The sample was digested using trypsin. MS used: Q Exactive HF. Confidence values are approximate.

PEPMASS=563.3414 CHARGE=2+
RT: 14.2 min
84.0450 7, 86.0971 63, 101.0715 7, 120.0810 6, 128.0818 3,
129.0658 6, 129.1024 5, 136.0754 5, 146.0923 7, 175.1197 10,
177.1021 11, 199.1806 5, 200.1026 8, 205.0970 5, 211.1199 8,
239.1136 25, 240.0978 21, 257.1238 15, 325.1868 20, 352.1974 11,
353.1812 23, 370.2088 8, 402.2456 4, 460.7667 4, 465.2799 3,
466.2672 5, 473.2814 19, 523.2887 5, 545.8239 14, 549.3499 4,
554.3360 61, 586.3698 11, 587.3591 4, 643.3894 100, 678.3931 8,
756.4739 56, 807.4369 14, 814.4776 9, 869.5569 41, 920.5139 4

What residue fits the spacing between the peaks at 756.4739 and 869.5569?
For a gap of 113.0830, the match is leucine or isoleucine (L/I), with residue mass 113.0841.

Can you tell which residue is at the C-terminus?
Arginine (R)

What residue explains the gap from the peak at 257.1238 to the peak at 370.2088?
That is a gap of 113.0850, so it matches leucine or isoleucine (L/I) (residue mass 113.0841).

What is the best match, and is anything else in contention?
1. QQIIGLAQVR (0.99)

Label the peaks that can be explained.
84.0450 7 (immonium Q-NH3), 86.0971 63 (immonium L/I), 101.0715 7 (a1), 120.0810 6 (?), 128.0818 3 (?),
129.0658 6 (?), 129.1024 5 (?), 136.0754 5 (?), 146.0923 7 (?), 175.1197 10 (y1),
177.1021 11 (?), 199.1806 5 (?), 200.1026 8 (internal AQ), 205.0970 5 (?), 211.1199 8 (?),
239.1136 25 (b2-H2O), 240.0978 21 (b2-NH3), 257.1238 15 (b2), 325.1868 20 (?), 352.1974 11 (b3-H2O),
353.1812 23 (b3-NH3), 370.2088 8 (b3), 402.2456 4 (y3), 460.7667 4 (?), 465.2799 3 (b4-H2O),
466.2672 5 (b4-NH3), 473.2814 19 (y4), 523.2887 5 (b5-NH3), 545.8239 14 (?), 549.3499 4 (?),
554.3360 61 (prec-H2O²⁺), 586.3698 11 (y5), 587.3591 4 (?), 643.3894 100 (y6), 678.3931 8 (?),
756.4739 56 (y7), 807.4369 14 (?), 814.4776 9 (?), 869.5569 41 (y8), 920.5139 4 (?)

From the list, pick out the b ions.
b2 and b3.

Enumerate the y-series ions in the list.
y1, y3, y4, y5, y6, y7 and y8.

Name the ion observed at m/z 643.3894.
The peak at m/z 643.3894 comes from y6, that is, the last 6 residues (GLAQVR), charge 1+.

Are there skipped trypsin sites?
None.